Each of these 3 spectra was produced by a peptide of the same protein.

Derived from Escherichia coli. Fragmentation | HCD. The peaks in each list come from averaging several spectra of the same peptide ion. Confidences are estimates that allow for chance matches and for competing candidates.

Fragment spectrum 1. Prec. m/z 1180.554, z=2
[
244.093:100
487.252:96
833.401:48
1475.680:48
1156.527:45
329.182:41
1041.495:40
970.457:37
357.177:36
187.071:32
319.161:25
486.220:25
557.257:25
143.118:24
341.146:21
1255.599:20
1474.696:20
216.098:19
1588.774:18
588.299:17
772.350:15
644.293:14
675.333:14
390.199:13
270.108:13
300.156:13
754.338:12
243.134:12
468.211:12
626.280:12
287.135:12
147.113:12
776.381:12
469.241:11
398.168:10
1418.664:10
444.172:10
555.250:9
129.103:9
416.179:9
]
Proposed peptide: DAGIEASQIGYVN[Deamidated]AHGTSTPAGDK
P(correct): 0.99
Fragment annotation:
[
244.093:100 (b3)
487.252:96 (y5)
833.401:48 (y9)
1475.680:48 (y15)
1156.527:45 (y12)
329.182:41 (a4)
1041.495:40 (y11)
970.457:37 (y10)
357.177:36 (b4)
187.071:32 (b2)
319.161:25 (y3)
486.220:25 (b5)
557.257:25 (b6)
143.118:24 (unassigned)
341.146:21 (internal PAGD)
1255.599:20 (y13)
1474.696:20 (unassigned)
216.098:19 (a3)
1588.774:18 (y16)
588.299:17 (y6)
772.350:15 (b8)
644.293:14 (b7)
675.333:14 (y7)
390.199:13 (y4)
270.108:13 (unassigned)
300.156:13 (internal GIE)
754.338:12 (b8-H2O)
243.134:12 (internal IE)
468.211:12 (b5-H2O)
626.280:12 (b7-H2O)
287.135:12 (internal ASQ)
147.113:12 (y1)
776.381:12 (y8)
469.241:11 (y5-H2O)
398.168:10 (unassigned)
1418.664:10 (y14)
444.172:10 (unassigned)
555.250:9 (unassigned)
129.103:9 (y1-H2O)
416.179:9 (internal EASQ)
]

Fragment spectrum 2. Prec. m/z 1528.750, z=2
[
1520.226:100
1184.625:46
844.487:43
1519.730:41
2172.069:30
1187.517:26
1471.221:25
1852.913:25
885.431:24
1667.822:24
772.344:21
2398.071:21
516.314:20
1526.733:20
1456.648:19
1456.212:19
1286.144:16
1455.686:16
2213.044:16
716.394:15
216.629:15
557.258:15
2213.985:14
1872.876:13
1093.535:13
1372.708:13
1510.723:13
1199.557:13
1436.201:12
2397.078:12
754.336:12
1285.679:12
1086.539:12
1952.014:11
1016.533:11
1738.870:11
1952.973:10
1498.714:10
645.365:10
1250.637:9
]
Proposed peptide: DAGIEASQIGYVNAHGTSTPAGDKAEAQAVK
P(correct): 0.99
Fragment annotation:
[
1520.226:100 (prec-NH3 2+)
1184.625:46 (y12)
844.487:43 (y8)
1519.730:41 (prec-H2O 2+)
2172.069:30 (y22)
1187.517:26 (unassigned)
1471.221:25 (y30 2+)
1852.913:25 (y19)
885.431:24 (b9)
1667.822:24 (y17)
772.344:21 (b8)
2398.071:21 (unassigned)
516.314:20 (y5)
1526.733:20 (b15)
1456.648:19 (unassigned)
1456.212:19 (unassigned)
1286.144:16 (y26 2+)
1455.686:16 (b30 2+)
2213.044:16 (unassigned)
716.394:15 (y7)
216.629:15 (unassigned)
557.258:15 (b6)
2213.985:14 (unassigned)
1872.876:13 (b19)
1093.535:13 (unassigned)
1372.708:13 (y14)
1510.723:13 (unassigned)
1199.557:13 (unassigned)
1436.201:12 (unassigned)
2397.078:12 (unassigned)
754.336:12 (b8-H2O)
1285.679:12 (y13)
1086.539:12 (y22 2+)
1952.014:11 (unassigned)
1016.533:11 (y10)
1738.870:11 (y18)
1952.973:10 (unassigned)
1498.714:10 (a15)
645.365:10 (y6)
1250.637:9 (y25 2+)
]

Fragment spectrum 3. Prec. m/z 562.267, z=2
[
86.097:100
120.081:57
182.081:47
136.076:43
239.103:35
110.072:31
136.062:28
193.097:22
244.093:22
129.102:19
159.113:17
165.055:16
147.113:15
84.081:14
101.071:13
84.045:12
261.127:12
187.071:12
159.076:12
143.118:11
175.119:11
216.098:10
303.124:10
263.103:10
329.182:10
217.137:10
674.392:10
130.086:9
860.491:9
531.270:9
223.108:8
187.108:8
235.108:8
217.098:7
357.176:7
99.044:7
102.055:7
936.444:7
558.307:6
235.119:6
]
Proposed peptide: DAGIEASQIGY
P(correct): 0.99
Fragment annotation:
[
86.097:100 (L/I immonium)
120.081:57 (unassigned)
182.081:47 (y1)
136.076:43 (Y immonium)
239.103:35 (y2)
110.072:31 (unassigned)
136.062:28 (unassigned)
193.097:22 (unassigned)
244.093:22 (b3)
129.102:19 (unassigned)
159.113:17 (unassigned)
165.055:16 (unassigned)
147.113:15 (unassigned)
84.081:14 (unassigned)
101.071:13 (Q immonium)
84.045:12 (E-H2O immonium)
261.127:12 (unassigned)
187.071:12 (b2)
159.076:12 (a2)
143.118:11 (unassigned)
175.119:11 (unassigned)
216.098:10 (a3)
303.124:10 (unassigned)
263.103:10 (unassigned)
329.182:10 (a4)
217.137:10 (unassigned)
674.392:10 (unassigned)
130.086:9 (unassigned)
860.491:9 (unassigned)
531.270:9 (unassigned)
223.108:8 (unassigned)
187.108:8 (unassigned)
235.108:8 (unassigned)
217.098:7 (unassigned)
357.176:7 (b4)
99.044:7 (unassigned)
102.055:7 (E immonium)
936.444:7 (unassigned)
558.307:6 (unassigned)
235.119:6 (unassigned)
]

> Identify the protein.
3-oxoacyl-[acyl-carrier-protein] synthase 2 (fabF, P0AAI5).

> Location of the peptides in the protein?
DAGIEASQIGY (290-300), DAGIEASQIGYVNAHGTSTPAGDK (290-313), DAGIEASQIGYVNAHGTSTPAGDKAEAQAVK (290-320).

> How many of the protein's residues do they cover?
8% (31 of 413 residues).